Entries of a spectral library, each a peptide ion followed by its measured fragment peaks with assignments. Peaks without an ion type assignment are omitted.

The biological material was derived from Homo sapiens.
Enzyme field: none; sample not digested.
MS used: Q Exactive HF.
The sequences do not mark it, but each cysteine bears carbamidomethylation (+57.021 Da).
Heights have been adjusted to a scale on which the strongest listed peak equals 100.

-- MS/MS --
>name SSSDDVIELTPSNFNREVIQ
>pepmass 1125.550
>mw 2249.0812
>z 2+
# mz	RelativeIntensity [%]	Annotation
215.139	1	LT internal
243.134	3	y2-17
244.093	2	b3-18
260.161	12	y2
318.093	2	SDD internal
330.130	2	DDV internal
377.130	2	b4
405.126	2	SSDD internal
417.162	3	SDDV internal
474.147	10	b5-18
492.157	10	b5
563.232	6	a6
573.215	14	b6-18
591.227	18	b6
644.373	2	y5
676.314	2	a7
686.297	6	b7-18
704.312	11	b7
758.413	3	y6
805.358	2	a8
815.340	8	b8-18
833.349	10	b8
905.483	5	y7
928.426	3	b9-18
946.436	8	b9
987.465	2	b18-17^2
1029.474	6	b10-18
1047.480	6	b10
1186.586	7	y10-17
1203.612	100	y10
1287.636	6	y11-17
1304.661	42	y11
1400.710	2	y12-17
1401.713	3	y12-17 iso1
1417.741	15	y12
1529.764	6	y13-17
1546.786	14	y13
1990.929	4	b18
Confidence in the match: very high, 99%

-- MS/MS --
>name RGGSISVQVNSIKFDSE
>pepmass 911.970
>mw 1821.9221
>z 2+
# mz	RelativeIntensity [%]	Annotation
543.289	1	b11^2
625.283	6	y5
657.370	2	b7
785.426	3	b8
884.495	4	b9
903.462	3	parent-17^2
939.444	1	y8
998.538	3	b10
1067.561	3	b11-18
1085.570	3	b11
1170.660	3	a12
1198.655	11	b12
1326.751	3	b13
1455.806	3	b14-18
1473.820	10	b14
1588.846	20	b15
1675.881	2	b16
1822.932	100	parent
Confidence in the match: very high, 99%

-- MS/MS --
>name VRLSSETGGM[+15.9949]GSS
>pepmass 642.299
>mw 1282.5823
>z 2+
# mz	RelativeIntensity [%]	Annotation
106.051	8	y1
117.067	4	GS-28 internal
145.061	11	GS internal
175.072	6	y2-18
177.070	2	GM[+15.9949]-28 internal
193.082	8	y2
205.065	12	GM[+15.9949] internal
216.098	2	TGG internal
217.083	3	SE internal
232.094	10	y3-18
239.151	10	b2-17
250.104	3	y3
256.178	7	b2
262.086	5	GGM[+15.9949] internal
274.086	2	M[+15.9949]GS-18 internal
292.097	4	M[+15.9949]GS internal
319.108	3	GGM[+15.9949]G internal
349.119	2	GM[+15.9949]GS internal
363.133	3	TGGM[+15.9949] internal
369.262	4	b3
397.140	2	y4
435.230	8	b9-18^2
436.151	3	y5-18
454.161	4	y5
456.294	10	b4
493.172	3	y6-18
511.183	4	y6
537.258	4	b11-18^2
543.327	6	b5
580.774	6	b12-18^2
594.218	3	y7-18
612.232	5	y7
644.375	6	a6
672.370	40	b6
745.423	4	a7
755.409	9	b7-18
773.418	41	b7
830.439	30	b8
859.463	5	a9
869.449	7	b9-18
887.460	100	b9
970.496	16	b10-64
1016.492	17	b10-18
1027.516	27	b11-64
1034.496	81	b10
1091.517	47	b11
1114.547	22	b12-64
1178.549	10	b12
Confidence in the match: very high, 99%